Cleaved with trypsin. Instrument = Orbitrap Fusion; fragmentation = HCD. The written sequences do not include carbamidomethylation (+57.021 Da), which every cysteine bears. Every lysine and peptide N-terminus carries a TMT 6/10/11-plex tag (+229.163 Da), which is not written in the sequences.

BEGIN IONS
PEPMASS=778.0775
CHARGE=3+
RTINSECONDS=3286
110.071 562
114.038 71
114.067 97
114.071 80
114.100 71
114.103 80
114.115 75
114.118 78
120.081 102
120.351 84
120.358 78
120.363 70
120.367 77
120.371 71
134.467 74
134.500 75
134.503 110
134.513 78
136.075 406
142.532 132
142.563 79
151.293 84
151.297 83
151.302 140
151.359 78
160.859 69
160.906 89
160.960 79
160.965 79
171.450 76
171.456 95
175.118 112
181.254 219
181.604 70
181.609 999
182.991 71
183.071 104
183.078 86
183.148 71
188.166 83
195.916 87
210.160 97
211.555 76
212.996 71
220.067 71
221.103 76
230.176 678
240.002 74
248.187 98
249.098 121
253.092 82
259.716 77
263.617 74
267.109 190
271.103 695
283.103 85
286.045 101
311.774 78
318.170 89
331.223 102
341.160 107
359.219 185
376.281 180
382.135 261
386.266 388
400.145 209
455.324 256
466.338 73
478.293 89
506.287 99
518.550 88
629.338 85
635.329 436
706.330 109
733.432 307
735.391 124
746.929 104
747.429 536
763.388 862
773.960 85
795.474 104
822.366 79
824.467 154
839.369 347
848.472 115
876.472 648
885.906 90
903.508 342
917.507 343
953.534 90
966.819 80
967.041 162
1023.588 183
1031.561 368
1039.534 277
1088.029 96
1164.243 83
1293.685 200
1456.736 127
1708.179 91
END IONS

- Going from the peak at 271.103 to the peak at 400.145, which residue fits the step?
  Spacing 129.042 -> glutamate (E), residue mass 129.043.

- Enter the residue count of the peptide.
  Length: 15 residues.

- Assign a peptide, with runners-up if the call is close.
  1. EFEQIYPKPGWVEHD (0.99)

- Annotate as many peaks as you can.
  271.103 y2; 400.145 y3; 839.369 y7; 1293.685 y9; 1456.736 y10; 359.219 b1; 506.287 b2; 635.329 b3; 763.388 b4; 876.472 b5; 1039.534 b6; 747.429 b8++; 824.467 b10++; 917.507 b11++; 967.041 b12++; 1031.561 b13++; 253.092 y2-H2O; 382.135 y3-H2O; 331.223 a1; 478.293 a2; 735.391 a4; 848.472 a5; 249.098 int EH-H2O; 267.109 int EH; 455.324 int PK; 706.330 int PGWVEH; 795.474 int PKPGW; 110.071 Imm-H; 120.081 Imm-F; 136.075 Imm-Y

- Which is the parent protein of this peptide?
  Glycerol kinase (glpK, P0A6F4), residues 35 to 49.

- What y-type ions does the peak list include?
  y2, y3, y7, y9 and y10.